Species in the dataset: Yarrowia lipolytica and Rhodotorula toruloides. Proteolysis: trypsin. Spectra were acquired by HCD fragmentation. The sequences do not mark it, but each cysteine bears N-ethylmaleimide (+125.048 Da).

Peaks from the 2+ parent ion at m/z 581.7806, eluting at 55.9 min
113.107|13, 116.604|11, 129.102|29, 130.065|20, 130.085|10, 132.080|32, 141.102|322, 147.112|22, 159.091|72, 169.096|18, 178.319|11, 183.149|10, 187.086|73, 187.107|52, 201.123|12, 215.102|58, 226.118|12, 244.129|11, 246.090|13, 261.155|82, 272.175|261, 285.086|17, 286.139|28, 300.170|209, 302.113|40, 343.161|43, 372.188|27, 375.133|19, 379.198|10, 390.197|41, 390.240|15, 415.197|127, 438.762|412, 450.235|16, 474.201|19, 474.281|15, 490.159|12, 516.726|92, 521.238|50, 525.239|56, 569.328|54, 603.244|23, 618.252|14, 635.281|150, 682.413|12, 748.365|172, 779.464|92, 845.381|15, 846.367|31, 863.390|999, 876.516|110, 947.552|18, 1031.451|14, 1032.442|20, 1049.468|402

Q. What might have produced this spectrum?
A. IWDINMENK, probability 99%

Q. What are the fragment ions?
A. 129.102 [y1-H2O]; 130.085 [y1-NH3]; 147.112 [y1]; 159.091 [imm(W)]; 244.129 [y2-NH3]; 246.090 [int. NM]; 261.155 [y2]; 272.175 [a2]; 300.170 [b2]; 302.113 [int. WD]; 343.161 [int. DIN]; 372.188 [y3-H2O]; 375.133 [int. NME]; 390.197 [y3]; 415.197 [b3]; 474.201 [int. DINM]; 516.726 [y8-NH3(2+)]; 521.238 [y4]; 525.239 [y8(2+)]; 618.252 [y5-NH3]; 635.281 [y5]; 748.365 [y6]; 845.381 [y7-H2O]; 846.367 [y7-NH3]; 863.390 [y7]; 1031.451 [y8-H2O]; 1032.442 [y8-NH3]; 1049.468 [y8]

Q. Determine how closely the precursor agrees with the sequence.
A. With a calculated m/z of 581.7817, the error comes to -1.9 ppm.

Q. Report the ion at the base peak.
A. m/z 863.390 corresponds to y7, i.e. the last 7 residues (DINMENK), charge 1+.